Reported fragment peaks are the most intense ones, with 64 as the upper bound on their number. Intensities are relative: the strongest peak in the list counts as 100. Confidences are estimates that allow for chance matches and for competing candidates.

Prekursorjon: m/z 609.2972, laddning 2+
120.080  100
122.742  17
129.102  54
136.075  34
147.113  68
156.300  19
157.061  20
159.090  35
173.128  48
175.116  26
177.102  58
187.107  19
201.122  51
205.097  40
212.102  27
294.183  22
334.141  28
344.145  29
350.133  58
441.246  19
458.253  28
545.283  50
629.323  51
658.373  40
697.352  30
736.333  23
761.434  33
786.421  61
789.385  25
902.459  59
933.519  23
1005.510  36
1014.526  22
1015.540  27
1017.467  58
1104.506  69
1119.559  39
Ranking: {"LSDC(cam)LSTFFK": "firm"}
Chemical formula: C55H84N12O17S | Monoisotopic mass: 1216.5798 Da | Precursor mass error: +0.0 ppm | Bonds covered: 7 of 9 | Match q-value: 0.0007 | Source protein: Ubiquitin carboxyl-terminal hydrolase (usp-3, Q9GRV2) | Protein positions: 403-412 | Organism: Caenorhabditis elegans | Observed mass: 1216.580 Da | Order taken from the database: C4-L5, S6-T7
Peaks accounted for: 120.080 [imm(F)], 129.102 [y1-H2O], 147.113 [y1], 173.128 [a2], 201.122 [b2], 294.183 [y2], 441.246 [y3], 629.323 [y5], 902.459 [y7], 1017.467 [y8], 1104.506 [y9]

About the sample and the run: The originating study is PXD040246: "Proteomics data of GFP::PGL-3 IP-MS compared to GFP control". The analysed material came from Caenorhabditis elegans. Sample conditions: material: embryos; treatment: heat stress (26 °C); extract: GFP-Trap immunoprecipitation. The enzyme used for digestion was trypsin. These are HCD spectra acquired on Orbitrap Exploris 480.